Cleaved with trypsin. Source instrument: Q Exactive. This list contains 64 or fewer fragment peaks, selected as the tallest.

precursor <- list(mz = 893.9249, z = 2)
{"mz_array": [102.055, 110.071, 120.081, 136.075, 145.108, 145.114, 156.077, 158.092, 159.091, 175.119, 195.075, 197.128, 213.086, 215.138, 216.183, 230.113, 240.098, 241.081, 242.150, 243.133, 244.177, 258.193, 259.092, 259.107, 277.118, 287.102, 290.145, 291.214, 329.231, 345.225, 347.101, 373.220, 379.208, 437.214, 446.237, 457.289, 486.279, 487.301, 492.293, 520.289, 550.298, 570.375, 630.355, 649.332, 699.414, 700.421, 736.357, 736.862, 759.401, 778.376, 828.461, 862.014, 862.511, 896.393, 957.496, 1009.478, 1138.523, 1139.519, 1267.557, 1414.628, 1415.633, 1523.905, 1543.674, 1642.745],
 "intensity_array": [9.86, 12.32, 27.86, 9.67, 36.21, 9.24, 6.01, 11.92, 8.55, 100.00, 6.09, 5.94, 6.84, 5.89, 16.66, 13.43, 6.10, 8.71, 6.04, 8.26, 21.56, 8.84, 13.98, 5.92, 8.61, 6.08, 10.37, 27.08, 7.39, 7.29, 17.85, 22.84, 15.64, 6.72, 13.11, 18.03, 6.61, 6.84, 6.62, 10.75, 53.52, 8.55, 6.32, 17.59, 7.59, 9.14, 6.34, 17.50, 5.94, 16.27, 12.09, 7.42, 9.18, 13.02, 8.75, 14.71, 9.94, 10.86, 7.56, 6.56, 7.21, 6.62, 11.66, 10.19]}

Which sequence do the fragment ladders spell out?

The neutral mass calculated from the precursor m/z 893.9249 and charge 2+ is 1785.835 Da.

y ions, from the C-terminus, starting at water plus a proton (19.018):
y1 175.119: +156.101 = R
y2 290.145: +115.026 = D
y3 437.214: +147.069 = F
y4 550.298: +113.084 = L/I
y6 736.357: +186.059 = a gap, perhaps A + D, or E + G
y7 896.393: +160.036 = C(+57.02)
y8 1009.478: +113.085 = L/I
y9 1138.523: +129.045 = E
y10 1267.557: +129.034 = E
y11 1414.628: +147.071 = F
y12 1543.674: +129.046 = E
What is left from the last y ion to MH+: 243.17 = V with the terminal +144.10

b series, read from the N-terminus, starting from a proton (1.007):
b1 244.177: +243.170 = V with the terminal +144.10
b2 373.220: +129.043 = E
b3 520.289: +147.069 = F
b4 649.332: +129.043 = E
b5 778.376: +129.044 = E

These steps get as far as [iTRAQ4plex]-VEFEELC[Carbamidomethyl]{186.059}LFDR, leaving the gaps open. L stands for leucine or isoleucine, which have the same mass.

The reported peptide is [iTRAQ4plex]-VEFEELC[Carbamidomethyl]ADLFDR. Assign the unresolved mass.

AD accounts for the 186.059 gap (calc. 186.064).
Whole peptide: calculated 1785.837 Da, measured 1785.835.

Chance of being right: 0.99
Marked peaks: Imm-E (102.055), Imm-F (120.081), whole tag (145.108), y1-NH3 (158.092), y1 (175.119), int(EL-CO) (215.138), a1 (216.183), int(EE-H2O) (241.081), int(EL) (243.133), b1 (244.177), int(EE) (259.092), int(EF-H2O) (259.107), int(EF) (277.118), y2 (290.145), a2 (345.225), int(C[Carbamidomethyl]AD) (347.101), b2 (373.220), y3 (437.214), a3 (492.293), b3 (520.289), y4 (550.298), b4 (649.332), y6 (736.357), b5 (778.376), y7 (896.393), y8 (1009.478), y9 (1138.523), y9 iso1 (1139.519), y10 (1267.557), y11 (1414.628), y11 iso1 (1415.633), y12 (1543.674)